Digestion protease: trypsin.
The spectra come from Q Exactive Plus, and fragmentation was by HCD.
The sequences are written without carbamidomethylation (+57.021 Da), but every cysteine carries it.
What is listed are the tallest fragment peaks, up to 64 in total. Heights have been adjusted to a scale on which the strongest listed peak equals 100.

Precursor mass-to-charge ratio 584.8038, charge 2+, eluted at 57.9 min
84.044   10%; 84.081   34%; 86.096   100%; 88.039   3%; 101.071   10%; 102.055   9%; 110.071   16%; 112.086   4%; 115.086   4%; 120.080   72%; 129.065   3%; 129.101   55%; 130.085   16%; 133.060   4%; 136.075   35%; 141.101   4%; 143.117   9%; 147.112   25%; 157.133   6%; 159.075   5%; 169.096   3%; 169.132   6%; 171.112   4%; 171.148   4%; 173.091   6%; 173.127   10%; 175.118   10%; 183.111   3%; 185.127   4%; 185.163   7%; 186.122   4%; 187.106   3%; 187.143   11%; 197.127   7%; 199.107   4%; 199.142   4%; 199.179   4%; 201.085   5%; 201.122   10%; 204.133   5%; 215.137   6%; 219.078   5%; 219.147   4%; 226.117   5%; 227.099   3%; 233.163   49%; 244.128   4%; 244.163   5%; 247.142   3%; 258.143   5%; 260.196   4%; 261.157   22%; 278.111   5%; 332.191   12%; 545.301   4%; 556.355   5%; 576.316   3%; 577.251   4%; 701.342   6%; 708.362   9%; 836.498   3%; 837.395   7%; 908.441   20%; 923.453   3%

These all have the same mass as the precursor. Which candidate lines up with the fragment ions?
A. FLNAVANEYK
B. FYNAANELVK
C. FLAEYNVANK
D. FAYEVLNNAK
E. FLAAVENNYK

C. Tally of matched b and y ions: 4 for A, 1 for B, 7 for C, 2 for D and 5 for E.

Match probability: 0.99
Annotated peaks:
| m/z | ion |
|---|---|
| 147.112 | y1+ +K |
| 545.301 | y5+ |
| 708.362 | y6+ +Y |
| 837.395 | y7+ +E |
| 261.157 | b2+ +FL |
| 332.191 | b3+ +A |
| 908.441 | b8+ |
| 129.101 | y1-H2O+ |
| 130.085 | y1-NH3+ |
| 244.128 | y2-NH3+ |
| 233.163 | a2+ |
| 143.117 | internal VA-CO |
| 157.133 | internal LA-CO |
| 171.112 | internal VA |
| 173.091 | internal AE-CO |
| 185.127 | internal LA |
| 201.085 | internal AE |
| 278.111 | internal YN |
| 84.044 | imm E-H2O |
| 84.081 | imm K-NH3 |
| 86.096 | imm L/I |
| 102.055 | imm E |
| 120.080 | imm F |
| 136.075 | imm Y |